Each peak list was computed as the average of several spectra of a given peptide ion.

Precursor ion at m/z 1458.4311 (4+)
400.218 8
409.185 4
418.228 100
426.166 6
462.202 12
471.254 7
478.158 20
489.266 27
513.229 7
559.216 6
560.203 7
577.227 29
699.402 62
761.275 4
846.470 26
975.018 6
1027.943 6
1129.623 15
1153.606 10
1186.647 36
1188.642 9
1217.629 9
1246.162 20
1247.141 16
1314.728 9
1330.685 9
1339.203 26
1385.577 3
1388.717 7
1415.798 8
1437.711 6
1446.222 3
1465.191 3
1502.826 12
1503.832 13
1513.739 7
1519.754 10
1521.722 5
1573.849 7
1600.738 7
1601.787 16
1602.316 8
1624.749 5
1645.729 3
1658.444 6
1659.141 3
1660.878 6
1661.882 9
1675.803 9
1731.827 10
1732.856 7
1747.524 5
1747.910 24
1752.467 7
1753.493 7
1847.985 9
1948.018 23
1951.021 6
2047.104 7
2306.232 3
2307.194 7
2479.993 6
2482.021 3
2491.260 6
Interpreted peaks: 418.23 y4, 489.27 y5 +A, 699.40 y7 +PL, 846.47 y8 +F, 1129.62 y11 +PSV, 1186.65 y12 +G, 1314.73 y13 +K, 1415.80 y14 +T, 1502.83 y15 +S, 1573.85 y16 +A, 1660.88 y17 +S, 1747.91 y18 +S, 1948.02 y20 +TV, 2047.10 y21 +V, 2306.23 y24 +GTT, 1153.61 y24(2+), 1217.63 y25(2+) +Q, 2491.26 y26 +G, 1246.16 y26(2+), 1339.20 y27(2+) +W, 1388.72 y28(2+) +V, 1446.22 y29(2+) +D, 1519.75 y30(2+) +F, 1731.83 y33(2+) +NFY, 462.20 b4, 577.23 b5 +D, 400.22 y4-18, 471.25 y5-18, 1330.69 y27-17(2+), 1437.71 y29-17(2+), 513.23 b5-64, 559.22 b5-18, 560.20 b5-17, 409.19 int. FNF, 426.17 int. YFD, 478.16 int. TNM(+15.99)D, 1503.83 y15+i, 1661.88 y17+i
ID: VTNM(+15.99)DPADTATYYC(+57.02)ARDM(+15.99)IFNFYFDVWGQGTTVTVSSASTKGPSVFPLAPSSK - 0.80; else VTNM(+15.99)DP(+15.99)ADTATYYC(+57.02)ARDMIFNFYFDVWGQGTTVTVSSASTKGPSVFPLAPSSK - 0.10

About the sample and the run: Precursors were fragmented using HCD.